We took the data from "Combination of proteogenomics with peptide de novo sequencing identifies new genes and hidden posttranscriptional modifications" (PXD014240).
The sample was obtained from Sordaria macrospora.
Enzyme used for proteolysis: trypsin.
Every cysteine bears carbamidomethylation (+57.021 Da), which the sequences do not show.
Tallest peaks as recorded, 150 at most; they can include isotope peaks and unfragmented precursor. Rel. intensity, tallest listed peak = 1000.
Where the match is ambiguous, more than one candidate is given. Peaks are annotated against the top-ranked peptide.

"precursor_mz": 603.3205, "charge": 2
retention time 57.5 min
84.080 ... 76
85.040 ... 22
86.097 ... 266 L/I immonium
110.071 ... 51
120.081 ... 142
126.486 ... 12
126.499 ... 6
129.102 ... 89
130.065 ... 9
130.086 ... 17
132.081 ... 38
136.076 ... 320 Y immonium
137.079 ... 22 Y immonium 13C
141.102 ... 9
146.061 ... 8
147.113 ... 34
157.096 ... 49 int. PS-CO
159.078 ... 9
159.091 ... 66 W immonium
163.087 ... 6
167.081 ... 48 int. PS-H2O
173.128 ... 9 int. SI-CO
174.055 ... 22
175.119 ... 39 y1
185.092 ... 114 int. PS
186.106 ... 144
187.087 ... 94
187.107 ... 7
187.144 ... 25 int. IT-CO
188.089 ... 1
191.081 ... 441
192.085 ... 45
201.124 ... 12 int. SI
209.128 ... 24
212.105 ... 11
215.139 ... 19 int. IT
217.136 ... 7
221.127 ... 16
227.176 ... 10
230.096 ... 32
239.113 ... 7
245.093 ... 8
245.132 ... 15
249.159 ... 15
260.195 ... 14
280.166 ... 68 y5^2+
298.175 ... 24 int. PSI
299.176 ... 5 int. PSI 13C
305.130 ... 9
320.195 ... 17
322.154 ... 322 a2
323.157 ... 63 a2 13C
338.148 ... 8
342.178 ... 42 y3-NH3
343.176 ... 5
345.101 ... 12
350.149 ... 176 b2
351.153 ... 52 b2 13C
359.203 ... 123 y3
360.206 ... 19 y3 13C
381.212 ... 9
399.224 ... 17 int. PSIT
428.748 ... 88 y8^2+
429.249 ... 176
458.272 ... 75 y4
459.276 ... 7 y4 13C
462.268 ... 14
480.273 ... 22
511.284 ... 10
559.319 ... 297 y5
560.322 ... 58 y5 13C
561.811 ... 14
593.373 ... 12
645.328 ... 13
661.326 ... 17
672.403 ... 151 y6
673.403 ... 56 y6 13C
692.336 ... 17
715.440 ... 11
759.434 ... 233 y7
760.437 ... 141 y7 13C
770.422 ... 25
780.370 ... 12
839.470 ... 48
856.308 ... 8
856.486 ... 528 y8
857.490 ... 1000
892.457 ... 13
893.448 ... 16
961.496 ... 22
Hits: {"YWPSITVPSR": "99%"}
Mass error: +2.0 ppm; Backbone bonds with an ion: 7 of 9; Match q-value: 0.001; Species: Sordaria macrospora; Observed mass: 1204.626 Da; Specificity: one end was not made by the enzyme; Residues whose order the peaks leave open: Y1-W2, P8-S9